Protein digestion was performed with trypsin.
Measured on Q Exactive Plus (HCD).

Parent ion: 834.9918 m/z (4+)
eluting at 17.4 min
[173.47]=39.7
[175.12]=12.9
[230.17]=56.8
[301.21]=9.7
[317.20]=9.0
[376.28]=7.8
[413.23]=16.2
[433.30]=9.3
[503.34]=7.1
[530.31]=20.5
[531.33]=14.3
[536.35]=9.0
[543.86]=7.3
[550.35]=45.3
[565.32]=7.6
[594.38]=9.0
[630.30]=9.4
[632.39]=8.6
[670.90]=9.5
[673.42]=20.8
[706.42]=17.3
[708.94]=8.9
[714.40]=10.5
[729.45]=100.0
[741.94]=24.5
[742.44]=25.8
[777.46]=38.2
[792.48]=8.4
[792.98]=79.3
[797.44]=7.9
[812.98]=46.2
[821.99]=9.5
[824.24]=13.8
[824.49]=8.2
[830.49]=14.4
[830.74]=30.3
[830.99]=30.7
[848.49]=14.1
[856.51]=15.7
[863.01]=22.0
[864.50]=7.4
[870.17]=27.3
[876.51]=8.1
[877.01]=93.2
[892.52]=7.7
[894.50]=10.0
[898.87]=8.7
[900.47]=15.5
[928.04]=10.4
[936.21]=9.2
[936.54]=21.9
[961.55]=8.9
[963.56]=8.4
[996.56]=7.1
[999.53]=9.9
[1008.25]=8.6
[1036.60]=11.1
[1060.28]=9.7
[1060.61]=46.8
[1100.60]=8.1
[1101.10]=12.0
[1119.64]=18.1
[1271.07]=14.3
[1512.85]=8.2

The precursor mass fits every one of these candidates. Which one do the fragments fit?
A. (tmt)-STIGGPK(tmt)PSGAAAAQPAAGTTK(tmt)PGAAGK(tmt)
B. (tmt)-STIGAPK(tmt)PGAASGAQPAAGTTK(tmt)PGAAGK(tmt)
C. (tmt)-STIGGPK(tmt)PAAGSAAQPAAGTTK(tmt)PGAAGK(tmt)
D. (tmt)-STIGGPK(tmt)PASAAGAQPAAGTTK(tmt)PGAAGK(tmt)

Option A.

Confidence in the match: 0.99
Annotated peaks:
376.28	y1
433.30	y2
632.39	y5
729.45	y6
543.86	y7^2+
594.38	y8^2+
673.42	y10^2+
708.94	y11^2+
792.98	y13^2+
892.52	y15^2+
928.04	y16^2+
963.56	y17^2+
714.40	y20^3+
1119.64	y21^2+
936.21	y25^3+
317.20	b1
531.33	b3
550.35	b7^2+
670.90	b10^2+
706.42	b11^2+
741.94	b12^2+
777.46	b13^2+
812.98	b14^2+
877.01	b15^2+
996.56	b18^2+
870.17	b22^3+
848.49	y14-NH3^2+
503.34	a3
830.49	prec-H2O^4+
830.74	prec-NH3^4+
230.17	intact tag
742.44	b12^2+ isotope
830.99	prec-NH3^4+ isotope
936.54	y25^3+ isotope